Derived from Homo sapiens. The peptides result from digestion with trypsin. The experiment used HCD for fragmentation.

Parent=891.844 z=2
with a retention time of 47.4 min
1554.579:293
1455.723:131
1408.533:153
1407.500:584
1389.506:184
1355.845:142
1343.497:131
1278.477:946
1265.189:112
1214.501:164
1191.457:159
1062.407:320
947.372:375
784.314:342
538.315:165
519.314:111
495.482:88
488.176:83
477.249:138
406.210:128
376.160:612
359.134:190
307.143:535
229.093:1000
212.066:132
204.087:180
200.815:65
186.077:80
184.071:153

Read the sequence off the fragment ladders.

Since the precursor at m/z 891.844 has charge 2+, its neutral mass is 1781.673 Da.

For the y series, read from the C-terminus and start from water plus a proton (19.018):
y2 307.143: +288.125 = a mass that would fit C(+57.02) + K
y3 406.210: +99.067 = V
y4 477.249: +71.039 = A
y6 784.314: +307.065 = a mass that would fit C(+57.02) + M(+15.99)
y7 947.372: +163.058 = Y
y8 1062.407: +115.035 = D
y9 1191.457: +129.050 = E
y10 1278.477: +87.020 = S
y12 1554.579: +276.102 = a mass that would fit E + F
Spacing between the final y ion and MH+: 228.10 = a mass that would fit D + L/I, or E + V, or M + P, or N + N

b ladder from the N-terminus, baseline proton = 1.007:
b2 229.093: +228.086 = a mass that would fit M + P, or N + N
b3 376.160: +147.067 = F

The complement of y 1278.477 lies 129.05 from b 376.160: E

Sequence with mass gaps: [228.086]FESEDY[307.065]AV[288.125].

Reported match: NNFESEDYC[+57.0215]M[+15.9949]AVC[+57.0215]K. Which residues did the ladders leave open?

NN weighs 228.086, for the gap of 228.086.
C[+57.0215]M[+15.9949] weighs 307.066, for the gap of 307.065.
C[+57.0215]K weighs 288.126, for the gap of 288.125.
The peptide's calculated mass is 1781.670 Da.

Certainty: confident, 99%
Peak assignments:
| m/z | ion |
|---|---|
| 212.07 | b2-NH3 |
| 229.09 | b2 |
| 307.14 | y2 |
| 359.13 | b3-NH3 |
| 376.16 | b3 |
| 406.21 | y3 |
| 477.25 | y4 |
| 488.18 | b4-NH3 |
| 784.31 | y6 |
| 947.37 | y7 |
| 1062.41 | y8 |
| 1191.46 | y9 |
| 1278.48 | y10 |
| 1389.51 | y11-H2O |
| 1554.58 | y12 |